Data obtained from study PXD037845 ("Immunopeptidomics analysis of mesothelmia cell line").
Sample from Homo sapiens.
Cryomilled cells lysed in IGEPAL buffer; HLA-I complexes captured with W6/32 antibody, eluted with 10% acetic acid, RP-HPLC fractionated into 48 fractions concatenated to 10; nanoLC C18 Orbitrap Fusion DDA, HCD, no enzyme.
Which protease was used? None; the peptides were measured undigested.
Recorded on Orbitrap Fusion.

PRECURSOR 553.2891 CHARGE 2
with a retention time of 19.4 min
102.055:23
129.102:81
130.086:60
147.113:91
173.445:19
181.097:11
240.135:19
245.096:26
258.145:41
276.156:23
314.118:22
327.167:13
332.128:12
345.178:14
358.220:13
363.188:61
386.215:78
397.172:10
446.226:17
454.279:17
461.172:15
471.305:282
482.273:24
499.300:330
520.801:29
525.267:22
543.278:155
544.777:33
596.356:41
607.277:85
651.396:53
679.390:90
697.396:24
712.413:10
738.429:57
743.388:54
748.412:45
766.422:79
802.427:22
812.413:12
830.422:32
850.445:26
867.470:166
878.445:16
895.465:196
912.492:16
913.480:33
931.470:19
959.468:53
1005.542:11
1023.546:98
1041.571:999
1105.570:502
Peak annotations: 102.055 [E immonium], 129.102 [y1-H2O], 130.086 [y1-NH3], 147.113 [y1], 258.145 [y2-H2O], 276.156 [y2], 314.118 [int PM[+15.9949]S-H2O], 332.128 [int PM[+15.9949]S], 345.178 [y3-H2O], 358.220 [a3], 363.188 [y3], 386.215 [b3], 446.226 [y4-CH4SO], 461.172 [int PM[+15.9949]SE], 471.305 [a4], 482.273 [b4-NH3], 499.300 [b4], 543.278 [y5-CH4SO], 544.777 [parent-NH3 2+], 596.356 [b5], 607.277 [y5], 679.390 [b6-CH4SO], 743.388 [b6], 766.422 [b7-CH4SO], 802.427 [a7], 812.413 [b7-H2O], 830.422 [b7], 895.465 [b8-CH4SO], 931.470 [a8], 959.468 [b8], 1105.570 [parent]
Best hit: RTQIPM[+15.9949]SEK - 0.99
Elemental formula: C45H80N14O16S
Intensity explained: 60%
Backbone bonds with an ion: 6 of 8
Source protein: Ras association domain-containing protein 6 (RASSF6, Q6ZTQ3)
Location: 146-154
Protein's organism: Homo sapiens
Measured neutral mass: 1104.564 Da